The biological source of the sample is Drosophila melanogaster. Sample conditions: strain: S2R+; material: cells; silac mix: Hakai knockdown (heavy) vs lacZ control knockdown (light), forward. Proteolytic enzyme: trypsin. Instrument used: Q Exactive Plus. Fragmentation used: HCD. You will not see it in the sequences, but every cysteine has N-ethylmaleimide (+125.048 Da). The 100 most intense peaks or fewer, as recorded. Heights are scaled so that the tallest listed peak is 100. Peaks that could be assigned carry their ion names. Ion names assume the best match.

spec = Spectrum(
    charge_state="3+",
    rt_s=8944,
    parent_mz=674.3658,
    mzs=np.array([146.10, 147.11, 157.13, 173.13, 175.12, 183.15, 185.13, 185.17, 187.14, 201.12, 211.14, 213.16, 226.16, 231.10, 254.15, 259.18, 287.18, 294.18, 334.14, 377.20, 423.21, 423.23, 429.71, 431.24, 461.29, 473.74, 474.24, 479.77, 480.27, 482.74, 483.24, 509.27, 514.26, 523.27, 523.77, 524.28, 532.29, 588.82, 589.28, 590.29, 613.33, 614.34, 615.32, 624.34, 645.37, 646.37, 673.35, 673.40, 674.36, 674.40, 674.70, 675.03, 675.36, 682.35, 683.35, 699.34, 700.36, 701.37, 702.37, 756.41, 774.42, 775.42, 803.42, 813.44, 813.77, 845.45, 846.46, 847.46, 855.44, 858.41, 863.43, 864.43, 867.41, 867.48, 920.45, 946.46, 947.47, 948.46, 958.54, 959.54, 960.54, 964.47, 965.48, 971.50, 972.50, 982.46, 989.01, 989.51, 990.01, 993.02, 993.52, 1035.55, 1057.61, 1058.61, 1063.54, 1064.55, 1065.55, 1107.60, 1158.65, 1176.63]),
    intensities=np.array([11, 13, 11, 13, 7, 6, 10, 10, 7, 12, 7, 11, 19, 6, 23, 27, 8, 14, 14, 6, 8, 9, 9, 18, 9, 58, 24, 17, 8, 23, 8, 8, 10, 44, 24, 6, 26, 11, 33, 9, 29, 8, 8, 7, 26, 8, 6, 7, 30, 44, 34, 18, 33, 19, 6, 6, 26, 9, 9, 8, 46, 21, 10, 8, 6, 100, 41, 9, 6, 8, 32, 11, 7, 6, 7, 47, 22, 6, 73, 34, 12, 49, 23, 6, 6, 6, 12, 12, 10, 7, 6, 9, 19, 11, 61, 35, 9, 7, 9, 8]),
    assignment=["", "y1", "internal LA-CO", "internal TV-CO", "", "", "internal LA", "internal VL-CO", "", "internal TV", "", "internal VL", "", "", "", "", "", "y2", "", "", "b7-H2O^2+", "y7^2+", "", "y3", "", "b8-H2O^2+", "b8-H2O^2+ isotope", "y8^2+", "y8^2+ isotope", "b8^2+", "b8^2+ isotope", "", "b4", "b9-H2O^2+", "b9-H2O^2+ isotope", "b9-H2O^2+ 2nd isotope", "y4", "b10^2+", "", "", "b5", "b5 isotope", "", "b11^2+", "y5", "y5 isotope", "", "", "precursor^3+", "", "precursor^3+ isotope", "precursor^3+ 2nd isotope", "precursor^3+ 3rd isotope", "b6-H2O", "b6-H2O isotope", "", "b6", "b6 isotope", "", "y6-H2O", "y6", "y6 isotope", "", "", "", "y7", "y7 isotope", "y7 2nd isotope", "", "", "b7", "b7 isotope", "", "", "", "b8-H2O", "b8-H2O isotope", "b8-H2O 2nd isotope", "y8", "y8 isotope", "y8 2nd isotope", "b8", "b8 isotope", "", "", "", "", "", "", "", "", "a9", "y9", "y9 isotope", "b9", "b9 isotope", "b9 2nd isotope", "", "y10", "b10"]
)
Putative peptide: (ac)-RTDVVSYTVLAELTHFK [unlikely]
Observed mass: 2020.076 Da